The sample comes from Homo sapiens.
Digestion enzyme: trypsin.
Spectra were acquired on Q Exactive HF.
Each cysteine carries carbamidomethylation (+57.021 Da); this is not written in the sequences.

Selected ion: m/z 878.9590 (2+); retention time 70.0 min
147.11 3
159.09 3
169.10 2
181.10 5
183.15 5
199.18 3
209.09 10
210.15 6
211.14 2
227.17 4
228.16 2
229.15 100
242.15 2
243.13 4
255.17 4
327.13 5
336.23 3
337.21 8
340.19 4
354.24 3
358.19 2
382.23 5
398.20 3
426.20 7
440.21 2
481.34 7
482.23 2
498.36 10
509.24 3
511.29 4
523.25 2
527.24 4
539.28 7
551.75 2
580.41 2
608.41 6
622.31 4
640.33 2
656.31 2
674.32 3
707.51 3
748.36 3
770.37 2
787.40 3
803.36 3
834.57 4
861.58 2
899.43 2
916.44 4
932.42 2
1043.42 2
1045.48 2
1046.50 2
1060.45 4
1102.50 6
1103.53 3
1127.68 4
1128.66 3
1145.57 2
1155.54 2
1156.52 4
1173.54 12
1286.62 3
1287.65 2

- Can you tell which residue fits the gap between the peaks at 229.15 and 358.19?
  Gap of 129.04 observed, consistent with residue mass 129.04 for glutamate (E).

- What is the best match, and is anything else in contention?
  LPDNVTFEEGALIEPL (0.99)

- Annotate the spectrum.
  229.15 y2; 1173.54 b11; 426.20 internal-PDNV; 539.28 b5; 1102.50 b10; 183.15 a2; 327.13 internal-PDN; 1156.52 b11-NH3; 622.31 b6-H2O; 227.17 internal-LI; 340.19 y3-H2O; 243.13 internal-IE; 916.44 b8; 1286.62 b12; 199.18 internal-LI-CO; 787.40 b7; 211.14 b2; 358.19 y3; 1155.54 b11-H2O; 770.37 b7-NH3; 640.33 b6; 899.43 b8-NH3; 440.21 b4; 242.15 internal-GAL; 1045.48 b9

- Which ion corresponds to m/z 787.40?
  The ion at m/z 787.40 is b7, corresponding to the first 7 residues (LPDNVTF), charge 1+.